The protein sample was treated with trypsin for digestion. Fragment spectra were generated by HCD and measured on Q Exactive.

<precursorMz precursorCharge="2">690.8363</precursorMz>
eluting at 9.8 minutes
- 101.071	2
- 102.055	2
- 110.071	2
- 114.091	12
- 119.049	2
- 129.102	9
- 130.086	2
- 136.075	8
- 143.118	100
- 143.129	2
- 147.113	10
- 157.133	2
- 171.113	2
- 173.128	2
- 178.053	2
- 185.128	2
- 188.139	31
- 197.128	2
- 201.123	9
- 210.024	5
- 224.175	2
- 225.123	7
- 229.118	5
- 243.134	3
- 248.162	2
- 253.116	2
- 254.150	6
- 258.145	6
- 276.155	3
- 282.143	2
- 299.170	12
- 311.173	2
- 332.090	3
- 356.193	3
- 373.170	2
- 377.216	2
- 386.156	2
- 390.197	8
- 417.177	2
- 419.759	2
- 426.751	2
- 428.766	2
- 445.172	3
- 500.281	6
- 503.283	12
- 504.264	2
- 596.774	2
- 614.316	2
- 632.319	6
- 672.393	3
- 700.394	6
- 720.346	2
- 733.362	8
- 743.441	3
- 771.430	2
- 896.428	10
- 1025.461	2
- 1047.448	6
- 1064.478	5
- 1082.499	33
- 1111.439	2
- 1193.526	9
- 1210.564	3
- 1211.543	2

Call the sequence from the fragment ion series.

In neutral form, the 2+ precursor at m/z 690.8363 has a mass of 1379.658 Da.

The y-ion series, read from the C-terminus, with a start of 19.018 (water plus a proton):
y1 147.113: +128.095 = K
y2 276.155: +129.042 = E
y3 390.197: +114.042 = N
y4 503.283: +113.086 = L/I
y5 632.319: +129.036 = E
y6 733.362: +101.043 = T
y7 896.428: +163.066 = Y
y8 1025.461: +129.033 = E
y9 1082.499: +57.038 = G
y10 1210.564: +128.065 = Q
What remains between the final y ion and the whole peptide (MH+)? 170.10 = L/I with the terminal +57.02

The b-ion series, read from the N-terminus, with a start of 1.007 (one proton):
b1 171.113: +170.106 = L/I with the terminal +57.02
b2 299.170: +128.057 = Q
b3 356.193: +57.023 = G

The spectrum matches [+57.0215]-LQGEYTELNEK, whose calculated mass is 1379.657 Da. These steps cannot tell L from I.

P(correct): 0.85
Fragment annotation: immonium Q (101.071), immonium E (102.055), y1-H2O (129.102), y1-NH3 (130.086), immonium Y (136.075), a1 (143.118), y1 (147.113), b1 (171.113), internal-EL-H2O (225.123), internal-EL (243.134), y2-H2O (258.145), y2 (276.155), b2-NH3 (282.143), b2 (299.170), b3 (356.193), y3-NH3 (373.170), y3 (390.197), y4 (503.283), y10-H2O(2+) (596.774), y5-H2O (614.316), y5 (632.319), y6 (733.362), y7 (896.428), y8 (1025.461), y9-H2O (1064.478), y9 (1082.499), y10-NH3 (1193.526), y10 (1210.564)